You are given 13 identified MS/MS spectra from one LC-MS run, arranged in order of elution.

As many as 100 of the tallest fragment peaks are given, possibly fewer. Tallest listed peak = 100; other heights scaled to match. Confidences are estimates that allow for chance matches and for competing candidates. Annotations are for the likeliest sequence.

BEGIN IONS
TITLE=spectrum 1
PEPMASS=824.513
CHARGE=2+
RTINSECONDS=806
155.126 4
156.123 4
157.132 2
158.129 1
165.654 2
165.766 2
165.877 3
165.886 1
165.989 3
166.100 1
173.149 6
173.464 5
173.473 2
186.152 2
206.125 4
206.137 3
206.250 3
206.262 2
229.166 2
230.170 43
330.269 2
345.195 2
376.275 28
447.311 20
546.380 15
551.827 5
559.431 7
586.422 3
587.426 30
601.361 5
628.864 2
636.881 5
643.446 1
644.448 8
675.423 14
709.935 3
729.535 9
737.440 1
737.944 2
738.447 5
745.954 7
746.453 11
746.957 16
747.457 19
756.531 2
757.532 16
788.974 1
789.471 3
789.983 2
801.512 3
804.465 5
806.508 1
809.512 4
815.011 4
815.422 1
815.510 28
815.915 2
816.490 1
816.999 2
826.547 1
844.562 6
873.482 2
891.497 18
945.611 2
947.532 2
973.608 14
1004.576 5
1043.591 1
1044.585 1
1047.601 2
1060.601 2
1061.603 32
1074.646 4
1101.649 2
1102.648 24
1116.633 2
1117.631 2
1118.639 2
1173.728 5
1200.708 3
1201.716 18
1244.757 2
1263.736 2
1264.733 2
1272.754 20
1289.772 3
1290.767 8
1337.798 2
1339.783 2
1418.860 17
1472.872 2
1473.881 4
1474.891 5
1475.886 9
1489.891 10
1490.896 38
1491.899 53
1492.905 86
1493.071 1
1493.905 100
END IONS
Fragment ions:
230.170	intact tag
376.275	y1
447.311	y2
546.380	y3
551.827	b6++
559.431	a1
587.426	b1
601.361	b7++
636.881	b8++
644.448	b2
675.423	y4
729.535	a3
757.532	b3
804.465	y5
815.510	p-H2O++
826.547	b4-H2O
844.562	b4
873.482	y6-H2O
891.497	y6
945.611	a5
973.608	b5
1004.576	y7
1043.591	y8-H2O
1044.585	y8-H2O isotope
1061.603	y8
1074.646	a6
1102.648	b6
1173.728	a7
1201.716	b7
1244.757	a8
1272.754	b8
Peptide: [TMT6plex]-K[TMT6plex]GISEEVAK[TMT6plex]
P(correct): 99%
Modified residues: a TMT 6/10/11-plex tag on the N-terminus, a TMT 6/10/11-plex tag on K1 and a TMT 6/10/11-plex tag on K9; Theoretical neutral mass: 1647.0176 Da

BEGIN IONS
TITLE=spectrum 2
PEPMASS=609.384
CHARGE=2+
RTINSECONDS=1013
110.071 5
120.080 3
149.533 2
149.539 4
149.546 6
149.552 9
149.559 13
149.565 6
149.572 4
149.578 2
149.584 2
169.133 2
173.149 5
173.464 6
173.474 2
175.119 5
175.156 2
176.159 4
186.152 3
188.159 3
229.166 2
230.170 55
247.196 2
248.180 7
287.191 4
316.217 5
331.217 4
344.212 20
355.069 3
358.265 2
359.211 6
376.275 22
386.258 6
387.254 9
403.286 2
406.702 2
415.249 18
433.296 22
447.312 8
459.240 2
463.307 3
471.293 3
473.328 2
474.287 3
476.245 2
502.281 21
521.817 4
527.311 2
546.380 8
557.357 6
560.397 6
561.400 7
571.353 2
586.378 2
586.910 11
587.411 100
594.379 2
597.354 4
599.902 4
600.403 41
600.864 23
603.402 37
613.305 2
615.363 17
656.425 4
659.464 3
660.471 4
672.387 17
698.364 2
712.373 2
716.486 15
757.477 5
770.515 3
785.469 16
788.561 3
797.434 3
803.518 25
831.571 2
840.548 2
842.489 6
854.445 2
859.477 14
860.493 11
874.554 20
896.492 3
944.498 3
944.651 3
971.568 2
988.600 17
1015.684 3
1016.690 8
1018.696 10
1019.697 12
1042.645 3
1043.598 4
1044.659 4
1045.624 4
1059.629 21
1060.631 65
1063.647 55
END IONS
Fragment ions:
230.170	intact tag
316.217	a1
344.212	b1
358.265	y1-H2O
376.275	y1
387.254	a2
415.249	b2
433.296	y2
474.287	a3
502.281	b3
546.380	y3
586.378	y4-NH3
597.354	b4-H2O
600.864	p-NH3++
603.402	y4
615.363	b4
672.387	b5
716.486	y5
757.477	a6
785.469	b6
803.518	y6
842.489	b7
874.554	y7
Peptide: [TMT6plex]-NASLGLGK[TMT6plex]
P(correct): 99%
Modified residues: a TMT 6/10/11-plex tag on the N-terminus and a TMT 6/10/11-plex tag on K8; Theoretical neutral mass: 1216.7545 Da

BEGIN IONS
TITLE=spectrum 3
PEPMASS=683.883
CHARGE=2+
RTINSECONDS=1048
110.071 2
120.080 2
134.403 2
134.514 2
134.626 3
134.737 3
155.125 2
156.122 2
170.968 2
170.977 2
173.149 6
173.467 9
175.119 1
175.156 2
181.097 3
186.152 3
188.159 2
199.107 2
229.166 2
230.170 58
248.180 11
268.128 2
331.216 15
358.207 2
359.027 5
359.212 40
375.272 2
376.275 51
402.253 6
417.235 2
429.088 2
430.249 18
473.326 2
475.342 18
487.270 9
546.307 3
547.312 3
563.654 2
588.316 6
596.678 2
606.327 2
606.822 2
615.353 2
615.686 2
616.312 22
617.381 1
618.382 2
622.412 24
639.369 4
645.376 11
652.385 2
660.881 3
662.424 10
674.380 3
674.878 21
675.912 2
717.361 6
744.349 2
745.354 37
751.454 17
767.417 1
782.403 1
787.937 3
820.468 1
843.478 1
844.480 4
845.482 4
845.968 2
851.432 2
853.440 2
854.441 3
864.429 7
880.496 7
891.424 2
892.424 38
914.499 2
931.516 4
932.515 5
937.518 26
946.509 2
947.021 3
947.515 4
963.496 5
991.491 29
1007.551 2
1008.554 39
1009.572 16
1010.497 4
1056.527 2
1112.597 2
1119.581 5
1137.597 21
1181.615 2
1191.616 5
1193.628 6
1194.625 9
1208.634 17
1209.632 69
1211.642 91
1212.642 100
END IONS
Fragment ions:
120.080	Imm-F
230.170	intact tag
331.216	a1
359.212	b1
376.275	y1
402.253	a2
430.249	b2
475.342	y2
487.270	b3
588.316	a4
616.312	b4
622.412	y3
674.878	p-H2O++
717.361	a5
745.354	b5
751.454	y4
864.429	a6
880.496	y5
892.424	b6
937.518	y6
963.496	a7
991.491	b7
1008.554	y7
Peptide: [TMT6plex]-EAGEEFVK[TMT6plex]
P(correct): 99%
Modified residues: a TMT 6/10/11-plex tag on the N-terminus and a TMT 6/10/11-plex tag on K8; Theoretical neutral mass: 1365.7546 Da

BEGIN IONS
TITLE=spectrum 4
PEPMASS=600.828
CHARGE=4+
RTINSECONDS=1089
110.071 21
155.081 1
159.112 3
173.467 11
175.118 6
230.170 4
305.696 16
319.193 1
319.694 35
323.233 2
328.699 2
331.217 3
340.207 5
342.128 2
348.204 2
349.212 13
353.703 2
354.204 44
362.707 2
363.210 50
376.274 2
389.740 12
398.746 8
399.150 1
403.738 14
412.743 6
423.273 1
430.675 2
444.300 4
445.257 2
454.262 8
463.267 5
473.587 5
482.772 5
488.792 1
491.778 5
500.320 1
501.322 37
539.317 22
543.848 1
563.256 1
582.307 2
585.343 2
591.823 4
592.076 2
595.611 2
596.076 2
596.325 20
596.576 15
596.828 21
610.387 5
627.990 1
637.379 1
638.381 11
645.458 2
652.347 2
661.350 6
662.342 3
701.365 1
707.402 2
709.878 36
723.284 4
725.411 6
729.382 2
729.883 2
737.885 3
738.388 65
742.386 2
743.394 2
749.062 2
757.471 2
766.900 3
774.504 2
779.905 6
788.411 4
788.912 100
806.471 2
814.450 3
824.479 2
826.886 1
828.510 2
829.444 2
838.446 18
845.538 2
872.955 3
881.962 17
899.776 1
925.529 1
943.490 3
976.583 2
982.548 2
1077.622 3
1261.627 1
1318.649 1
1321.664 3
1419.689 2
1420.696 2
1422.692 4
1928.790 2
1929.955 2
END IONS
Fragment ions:
110.071	Imm-H
155.081	int(GP)
175.118	y1
230.170	intact tag
319.694	b4++
323.233	y3++
331.217	b1
342.128	int(PED)
354.204	b5-H2O++
363.210	b5++
399.150	int(GPED)
403.738	b6-H2O++
412.743	b6++
423.273	y5++
444.300	b2
454.262	b7-H2O++
463.267	b7++
473.587	y10+++
482.772	b8-H2O++
488.792	y6++
491.778	b8++
501.322	b3
539.317	y7++
596.325	p-H2O++++
596.576	p-NH3++++
596.828	y8++
610.387	a4
638.381	b4
645.458	y3
652.347	y9-H2O++
661.350	y9++
662.342	b11++
701.365	y10-NH3++
707.402	b5-H2O
709.878	y10++
725.411	b5
729.382	y11-H2O++
729.883	y11-H2O++ isotope
738.388	y11++
757.471	y4-NH3
774.504	y4
779.905	y12-H2O++
788.912	y12++
806.471	b6-H2O
824.479	b6
828.510	y5-NH3
829.444	y13-H2O++
838.446	y13++
845.538	y5
872.955	y14-H2O++
881.962	y14++
925.529	b7
976.583	y6
982.548	b8
1077.622	y7
Peptide: [TMT6plex]-TIGHSVTGPEDTMAELK[TMT6plex]R
P(correct): 99%
Modified residues: a TMT 6/10/11-plex tag on the N-terminus and a TMT 6/10/11-plex tag on K17; Theoretical neutral mass: 2399.2884 Da

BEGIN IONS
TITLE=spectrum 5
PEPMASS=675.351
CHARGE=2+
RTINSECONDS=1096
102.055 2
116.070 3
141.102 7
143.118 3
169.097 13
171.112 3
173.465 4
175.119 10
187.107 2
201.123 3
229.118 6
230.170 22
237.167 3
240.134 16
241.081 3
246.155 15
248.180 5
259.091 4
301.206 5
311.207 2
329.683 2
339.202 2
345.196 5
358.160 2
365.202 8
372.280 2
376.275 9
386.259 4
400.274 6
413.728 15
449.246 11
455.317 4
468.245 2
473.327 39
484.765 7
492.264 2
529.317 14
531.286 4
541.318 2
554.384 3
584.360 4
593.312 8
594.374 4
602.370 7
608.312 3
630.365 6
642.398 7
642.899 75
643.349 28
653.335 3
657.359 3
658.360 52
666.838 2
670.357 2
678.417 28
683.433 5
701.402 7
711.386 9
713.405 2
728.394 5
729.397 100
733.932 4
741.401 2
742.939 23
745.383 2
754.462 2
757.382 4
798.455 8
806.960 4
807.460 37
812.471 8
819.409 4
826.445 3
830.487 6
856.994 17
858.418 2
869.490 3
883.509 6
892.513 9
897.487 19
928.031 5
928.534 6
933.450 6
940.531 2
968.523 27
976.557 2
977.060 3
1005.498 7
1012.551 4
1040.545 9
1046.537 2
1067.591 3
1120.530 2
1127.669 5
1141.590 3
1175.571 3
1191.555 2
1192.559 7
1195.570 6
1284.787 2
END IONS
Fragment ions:
102.055	Imm-E
175.119	y1
230.170	intact tag
345.196	b1
492.264	b2
531.286	y4
593.312	b3
666.838	p-NH3++
757.382	y6
819.409	b5
933.450	b6
1005.498	y8
1046.537	b7
1175.571	b8
Peptide: [TMT6plex]-DFTPENIER
P(correct): 90%
Modified residues: a TMT 6/10/11-plex tag on the N-terminus; Theoretical neutral mass: 1348.6826 Da

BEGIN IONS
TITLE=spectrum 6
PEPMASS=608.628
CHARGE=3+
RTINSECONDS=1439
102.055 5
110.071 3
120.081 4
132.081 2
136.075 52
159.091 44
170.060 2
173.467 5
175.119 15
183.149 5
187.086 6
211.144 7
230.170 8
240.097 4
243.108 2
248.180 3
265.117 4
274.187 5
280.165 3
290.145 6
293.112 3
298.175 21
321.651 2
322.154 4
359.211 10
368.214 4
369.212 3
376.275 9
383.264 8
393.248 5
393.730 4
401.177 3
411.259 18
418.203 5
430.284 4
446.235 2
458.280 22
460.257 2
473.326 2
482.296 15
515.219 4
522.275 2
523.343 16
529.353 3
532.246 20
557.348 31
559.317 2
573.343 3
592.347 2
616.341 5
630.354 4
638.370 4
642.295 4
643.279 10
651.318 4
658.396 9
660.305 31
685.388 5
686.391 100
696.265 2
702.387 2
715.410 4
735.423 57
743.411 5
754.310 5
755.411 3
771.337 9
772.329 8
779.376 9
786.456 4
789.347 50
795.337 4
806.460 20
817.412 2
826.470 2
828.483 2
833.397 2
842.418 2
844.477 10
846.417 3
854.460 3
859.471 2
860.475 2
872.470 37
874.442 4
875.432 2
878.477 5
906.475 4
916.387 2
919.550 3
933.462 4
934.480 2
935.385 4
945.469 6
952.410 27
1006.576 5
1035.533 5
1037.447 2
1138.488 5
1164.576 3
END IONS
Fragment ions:
102.055	Imm-E
136.075	Imm-Y
159.091	Imm-W
175.119	y1
230.170	intact tag
243.108	int(QN)
265.117	int(YE-CO)
290.145	y2
293.112	int(YE)
321.651	y5-H2O++
359.211	b1
401.177	y3-NH3
418.203	y3
430.284	a2
458.280	b2
515.219	y4-NH3
529.353	a3
532.246	y4
557.348	b3
642.295	y5-H2O
643.279	y5-NH3
658.396	a4
660.305	y5
686.391	b4
771.337	y6-H2O
789.347	y6
844.477	a5
854.460	b5-H2O
872.470	b5
935.385	y7-NH3
952.410	y7
1035.533	b6
1138.488	y8
1164.576	b7
Peptide: [TMT6plex]-EVVEWYEQNQDR
P(correct): 99%
Modified residues: a TMT 6/10/11-plex tag on the N-terminus; Theoretical neutral mass: 1822.8689 Da

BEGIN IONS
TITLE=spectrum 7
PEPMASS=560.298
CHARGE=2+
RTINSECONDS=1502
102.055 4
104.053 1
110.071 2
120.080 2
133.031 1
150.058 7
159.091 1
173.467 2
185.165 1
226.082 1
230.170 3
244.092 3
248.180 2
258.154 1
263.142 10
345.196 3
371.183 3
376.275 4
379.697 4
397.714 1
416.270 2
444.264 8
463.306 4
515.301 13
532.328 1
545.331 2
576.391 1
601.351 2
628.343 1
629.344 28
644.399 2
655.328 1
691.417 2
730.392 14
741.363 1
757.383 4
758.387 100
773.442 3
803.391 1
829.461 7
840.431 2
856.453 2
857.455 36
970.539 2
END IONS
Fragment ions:
102.055	Imm-E
104.053	Imm-M
150.058	y1
226.082	int(NE-H2O)
230.170	intact tag
244.092	int(NE)
263.142	y2
345.196	b1
416.270	a2
444.264	b2
515.301	b3
601.351	a4
629.344	b4
730.392	a5
741.363	b5-NH3
757.383	y7-H2O
758.387	b5
829.461	a6
840.431	b6-NH3
857.455	b6
970.539	b7
Peptide: [TMT6plex]-DVANEVIM
P(correct): 99%
Modified residues: a TMT 6/10/11-plex tag on the N-terminus; Theoretical neutral mass: 1118.5845 Da

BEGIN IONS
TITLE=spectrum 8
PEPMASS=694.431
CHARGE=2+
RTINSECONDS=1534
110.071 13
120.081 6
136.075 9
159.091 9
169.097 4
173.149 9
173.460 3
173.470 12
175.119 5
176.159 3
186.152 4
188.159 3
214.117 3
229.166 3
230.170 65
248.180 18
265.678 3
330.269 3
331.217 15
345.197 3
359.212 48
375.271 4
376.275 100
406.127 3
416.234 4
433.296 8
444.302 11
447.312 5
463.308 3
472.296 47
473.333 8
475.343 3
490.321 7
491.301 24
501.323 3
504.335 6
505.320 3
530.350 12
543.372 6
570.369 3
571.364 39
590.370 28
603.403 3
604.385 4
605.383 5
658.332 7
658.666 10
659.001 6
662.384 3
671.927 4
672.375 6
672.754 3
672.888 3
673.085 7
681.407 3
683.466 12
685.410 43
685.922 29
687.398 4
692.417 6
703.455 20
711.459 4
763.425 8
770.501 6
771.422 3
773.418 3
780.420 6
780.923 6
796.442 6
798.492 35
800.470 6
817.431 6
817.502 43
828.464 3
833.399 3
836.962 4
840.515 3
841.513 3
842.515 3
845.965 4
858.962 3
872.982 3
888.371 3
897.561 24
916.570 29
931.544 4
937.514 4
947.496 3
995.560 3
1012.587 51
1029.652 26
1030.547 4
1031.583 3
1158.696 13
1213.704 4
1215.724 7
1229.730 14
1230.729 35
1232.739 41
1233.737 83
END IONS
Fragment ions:
214.117	int(VN)
230.170	intact tag
331.217	a1
359.212	b1
376.275	y1
444.302	a2
472.296	b2
491.301	y2
543.372	a3
571.364	b3
590.370	y3
685.410	b4
685.922	p-NH3++
703.455	y4
770.501	a5
798.492	b5
800.470	y5-NH3
817.502	y5
897.561	b6
916.570	y6
995.560	b7-NH3
1012.587	b7
1029.652	y7
Peptide: [TMT6plex]-ELVNLVDK[TMT6plex]
P(correct): 99%
Modified residues: a TMT 6/10/11-plex tag on the N-terminus and a TMT 6/10/11-plex tag on K8; Theoretical neutral mass: 1386.8488 Da

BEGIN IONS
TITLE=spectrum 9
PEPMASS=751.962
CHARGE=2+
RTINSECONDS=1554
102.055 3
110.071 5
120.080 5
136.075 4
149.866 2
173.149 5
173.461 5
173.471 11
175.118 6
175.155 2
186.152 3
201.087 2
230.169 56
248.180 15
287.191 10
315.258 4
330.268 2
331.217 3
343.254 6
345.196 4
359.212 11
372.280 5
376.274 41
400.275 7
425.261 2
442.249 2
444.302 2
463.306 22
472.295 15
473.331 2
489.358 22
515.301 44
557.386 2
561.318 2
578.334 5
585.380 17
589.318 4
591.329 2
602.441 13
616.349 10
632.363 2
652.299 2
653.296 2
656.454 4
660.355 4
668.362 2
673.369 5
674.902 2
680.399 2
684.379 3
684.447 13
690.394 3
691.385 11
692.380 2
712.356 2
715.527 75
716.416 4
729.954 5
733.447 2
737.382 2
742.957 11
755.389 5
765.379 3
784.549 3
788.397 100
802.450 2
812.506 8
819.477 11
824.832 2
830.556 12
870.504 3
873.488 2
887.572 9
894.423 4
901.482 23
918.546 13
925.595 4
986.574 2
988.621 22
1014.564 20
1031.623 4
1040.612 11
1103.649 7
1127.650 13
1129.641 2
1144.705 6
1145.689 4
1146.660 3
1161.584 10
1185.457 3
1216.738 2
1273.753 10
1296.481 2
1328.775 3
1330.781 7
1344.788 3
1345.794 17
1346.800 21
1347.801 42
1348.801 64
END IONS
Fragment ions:
102.055	Imm-E
230.169	intact tag
331.217	a1
359.212	b1
376.274	y1
444.302	a2
463.306	y2
472.295	b2
557.386	a3
578.334	y3
585.380	b3
656.454	a4
684.447	b4
742.957	p-H2O++
802.450	y5-NH3
812.506	b5
819.477	y5
918.546	y6
925.595	b6
1031.623	y7
1040.612	b7
1127.650	b8
1144.705	y8
Peptide: [TMT6plex]-ELLVQIDSK[TMT6plex]
P(correct): 99%
Modified residues: a TMT 6/10/11-plex tag on the N-terminus and a TMT 6/10/11-plex tag on K9; Theoretical neutral mass: 1501.9121 Da

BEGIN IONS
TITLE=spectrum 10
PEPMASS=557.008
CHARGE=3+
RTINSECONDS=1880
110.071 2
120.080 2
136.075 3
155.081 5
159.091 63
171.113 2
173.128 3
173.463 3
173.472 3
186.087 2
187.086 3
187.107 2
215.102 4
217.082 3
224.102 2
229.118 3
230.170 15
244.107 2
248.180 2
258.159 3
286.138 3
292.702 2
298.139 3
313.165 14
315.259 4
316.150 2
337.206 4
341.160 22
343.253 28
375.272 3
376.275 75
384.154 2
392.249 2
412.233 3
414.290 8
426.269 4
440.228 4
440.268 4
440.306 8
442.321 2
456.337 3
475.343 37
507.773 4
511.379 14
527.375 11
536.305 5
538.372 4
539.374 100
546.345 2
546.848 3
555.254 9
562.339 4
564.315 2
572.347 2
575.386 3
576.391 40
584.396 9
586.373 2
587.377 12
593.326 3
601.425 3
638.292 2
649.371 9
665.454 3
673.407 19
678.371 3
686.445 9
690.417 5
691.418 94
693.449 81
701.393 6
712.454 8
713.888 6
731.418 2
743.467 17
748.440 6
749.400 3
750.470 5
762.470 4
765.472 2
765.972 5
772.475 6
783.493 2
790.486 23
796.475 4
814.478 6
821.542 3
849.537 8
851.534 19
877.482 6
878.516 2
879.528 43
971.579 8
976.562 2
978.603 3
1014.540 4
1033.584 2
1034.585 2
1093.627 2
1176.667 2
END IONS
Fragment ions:
155.081	int(PG)
159.091	Imm-W
187.107	int(VD-CO)
215.102	int(VD)
217.082	int(DT)
230.170	intact tag
244.107	int(GW)
298.139	int(VDT-H2O)
315.259	a1
316.150	int(VDT)
337.206	y4-H2O++
341.160	int(PGW)
343.253	b1
376.275	y1
440.228	int(VPGW)
440.306	b2
475.343	y2
511.379	a3
539.374	b3
555.254	int(PGWVD)
576.391	y3
665.454	a5
673.407	y4-H2O
691.418	y4
693.449	b5
772.475	y5-H2O
790.486	y5
851.534	a6
879.528	b6
976.562	y6
978.603	b7
1033.584	y7
1034.585	y7 isotope
1093.627	b8
1176.667	b9-H2O
Peptide: [TMT6plex]-LPVPGWVDTVK[TMT6plex]
P(correct): 99%
Modified residues: a TMT 6/10/11-plex tag on the N-terminus and a TMT 6/10/11-plex tag on K11; Theoretical neutral mass: 1668.0016 Da

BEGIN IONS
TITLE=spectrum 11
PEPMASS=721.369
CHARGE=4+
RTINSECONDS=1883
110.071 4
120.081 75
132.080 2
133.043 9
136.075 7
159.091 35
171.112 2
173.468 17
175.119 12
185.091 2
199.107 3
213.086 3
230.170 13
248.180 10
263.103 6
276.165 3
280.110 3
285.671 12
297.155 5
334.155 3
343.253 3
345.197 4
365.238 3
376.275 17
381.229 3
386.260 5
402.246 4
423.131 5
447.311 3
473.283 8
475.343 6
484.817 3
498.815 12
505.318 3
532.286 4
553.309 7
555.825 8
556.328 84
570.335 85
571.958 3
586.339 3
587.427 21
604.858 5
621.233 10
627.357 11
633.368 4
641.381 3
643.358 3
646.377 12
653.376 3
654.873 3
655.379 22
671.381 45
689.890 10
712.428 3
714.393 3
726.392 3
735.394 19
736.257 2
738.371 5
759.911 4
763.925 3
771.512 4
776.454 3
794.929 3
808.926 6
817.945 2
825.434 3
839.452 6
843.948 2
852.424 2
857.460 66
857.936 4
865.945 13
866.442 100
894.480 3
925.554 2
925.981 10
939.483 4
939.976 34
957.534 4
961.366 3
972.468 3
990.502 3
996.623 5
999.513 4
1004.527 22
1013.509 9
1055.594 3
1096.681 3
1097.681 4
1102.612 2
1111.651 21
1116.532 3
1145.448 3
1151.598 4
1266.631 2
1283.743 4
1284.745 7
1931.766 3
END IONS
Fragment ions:
120.081	Imm-F
133.043	Imm-C(cam)
159.091	Imm-W
171.112	int(PT-CO)
175.119	y1
185.091	int(PS)
199.107	int(PT)
213.086	int(DP)
230.170	intact tag
263.103	int(FD)
285.671	y5++
297.155	int(PAQ)
334.155	int(FW)
386.260	b3++
402.246	y3
423.131	int(C[Carbamidomethyl]FD)
473.283	y4
498.815	b5++
553.309	y5-NH3
556.328	b6++
570.335	y5
587.427	b1
604.858	b7++
621.233	int(PTC[Carbamidomethyl]FD)
646.377	b8-H2O++
653.376	y6-H2O
655.379	b8++
671.381	y6
726.392	b9-H2O++
735.394	b9++
771.512	b3
808.926	b10++
839.452	y7-H2O
857.460	y7
857.936	b11-NH3++
866.442	b11++
939.976	b12++
996.623	b5
1004.527	y8
1013.509	b13++
1111.651	b6
1151.598	y9
1266.631	y10
Peptide: [TMT6plex]-K[TMT6plex]PSPQDPTC[Carbamidomethyl]FDFFWTPAQVR
P(correct): 99%
Modified residues: a TMT 6/10/11-plex tag on the N-terminus, a TMT 6/10/11-plex tag on K1 and carbamidomethylation on C9; Theoretical neutral mass: 2881.4627 Da

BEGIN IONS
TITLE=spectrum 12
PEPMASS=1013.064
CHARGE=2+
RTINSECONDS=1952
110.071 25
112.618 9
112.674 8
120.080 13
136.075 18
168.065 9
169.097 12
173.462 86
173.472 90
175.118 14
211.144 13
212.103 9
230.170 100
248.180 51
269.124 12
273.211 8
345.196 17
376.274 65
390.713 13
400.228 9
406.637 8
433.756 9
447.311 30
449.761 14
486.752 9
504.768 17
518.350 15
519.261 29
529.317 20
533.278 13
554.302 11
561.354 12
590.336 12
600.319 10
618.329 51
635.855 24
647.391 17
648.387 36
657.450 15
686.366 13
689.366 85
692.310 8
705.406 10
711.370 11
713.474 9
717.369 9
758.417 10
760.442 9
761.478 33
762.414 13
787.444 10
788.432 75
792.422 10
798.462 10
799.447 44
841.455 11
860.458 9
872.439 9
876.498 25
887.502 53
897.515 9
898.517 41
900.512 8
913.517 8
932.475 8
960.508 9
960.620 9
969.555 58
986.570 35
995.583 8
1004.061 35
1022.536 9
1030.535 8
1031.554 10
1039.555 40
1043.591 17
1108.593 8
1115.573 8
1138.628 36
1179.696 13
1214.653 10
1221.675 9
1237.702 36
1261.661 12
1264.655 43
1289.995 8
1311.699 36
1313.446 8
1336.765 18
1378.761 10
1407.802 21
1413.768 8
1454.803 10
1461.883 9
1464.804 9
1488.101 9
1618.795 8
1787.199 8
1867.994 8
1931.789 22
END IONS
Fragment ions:
136.075	Imm-Y
230.170	intact tag
345.196	b1
376.274	y1
447.311	y2
519.261	b3
561.354	y3
590.336	a4
600.319	b4-H2O
618.329	b4
648.387	y4
689.366	b5
760.442	a6
761.478	y5
788.432	b6
876.498	y6
887.502	b7
986.570	b8
1004.061	p-H2O++
1022.536	y7-NH3
1039.555	y7
1138.628	y8
1237.702	y9
1264.655	b10
1336.765	y10
1407.802	y11
Peptide: [TMT6plex]-DSSVAVVVYDISNAK[TMT6plex]
P(correct): 99%
Modified residues: a TMT 6/10/11-plex tag on the N-terminus and a TMT 6/10/11-plex tag on K15; Theoretical neutral mass: 2024.1196 Da

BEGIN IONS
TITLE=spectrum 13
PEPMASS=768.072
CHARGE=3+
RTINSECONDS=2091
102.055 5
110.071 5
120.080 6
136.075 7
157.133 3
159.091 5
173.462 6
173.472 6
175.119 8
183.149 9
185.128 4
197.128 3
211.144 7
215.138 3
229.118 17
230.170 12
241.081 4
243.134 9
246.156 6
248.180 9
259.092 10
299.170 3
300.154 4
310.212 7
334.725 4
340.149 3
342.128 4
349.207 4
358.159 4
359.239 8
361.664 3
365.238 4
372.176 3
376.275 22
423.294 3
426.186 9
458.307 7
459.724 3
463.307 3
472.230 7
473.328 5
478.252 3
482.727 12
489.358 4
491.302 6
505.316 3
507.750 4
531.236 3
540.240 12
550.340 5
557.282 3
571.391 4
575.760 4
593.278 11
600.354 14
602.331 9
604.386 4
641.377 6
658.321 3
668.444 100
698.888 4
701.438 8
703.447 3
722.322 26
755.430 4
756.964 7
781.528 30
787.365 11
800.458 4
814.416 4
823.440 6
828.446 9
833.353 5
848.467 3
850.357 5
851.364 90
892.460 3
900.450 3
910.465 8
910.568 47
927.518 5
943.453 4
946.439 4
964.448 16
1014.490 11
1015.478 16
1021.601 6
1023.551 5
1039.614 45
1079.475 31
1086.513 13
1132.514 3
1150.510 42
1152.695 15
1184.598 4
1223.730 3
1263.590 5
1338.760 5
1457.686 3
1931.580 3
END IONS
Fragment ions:
102.055	Imm-E
157.133	int(AL-CO)
175.119	y1
183.149	int(LP-CO)
185.128	int(AL)
211.144	int(LP)
215.138	int(EI-CO)
229.118	int(ID)
230.170	intact tag
241.081	int(EE-H2O)
243.134	int(EI)
246.156	y2
259.092	int(EE)
300.154	int(IDA)
310.212	int(PLV)
334.725	y6++
340.149	int(EID-H2O)
349.207	a1
358.159	int(EID)
359.239	y3
372.176	int(EEI)
423.294	int(LPLV)
458.307	y4
478.252	b2
571.391	y5
593.278	b3
658.321	b4-CH4SO
668.444	y6
722.322	b4
781.528	y7
787.365	b5-CH4SO
833.353	b5-H2O
851.364	b5
900.450	b6-CH4SO
910.568	y8
946.439	b6-H2O
964.448	b6
1015.478	b7-CH4SO
1021.601	y9-H2O
1039.614	y9
1079.475	b7
1086.513	b8-CH4SO
1150.510	b8
1152.695	y10
1223.730	y11
1263.590	b9
1338.760	y12
1457.686	b11-CH4SO
Peptide: [TMT6plex]-M[Oxidation]TDEEIDALEELPLVIAR
P(correct): 99%
Modified residues: a TMT 6/10/11-plex tag on the N-terminus and oxidation on M1; Theoretical neutral mass: 2301.1977 Da

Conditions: Origin (species): Thermochaetoides thermophila. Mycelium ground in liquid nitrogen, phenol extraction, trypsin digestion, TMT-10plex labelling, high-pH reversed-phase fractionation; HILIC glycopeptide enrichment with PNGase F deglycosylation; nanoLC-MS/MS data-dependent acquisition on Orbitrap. The sample: strain: CGMCC 3.17990; material: mycelium; medium: CCM medium; time: 3 days growth; temperature: 30, 50 and 55 °C mixed in one TMT set; fraction: 2. The protease here was trypsin. The spectra come from Q Exactive Plus, and fragmentation was by HCD.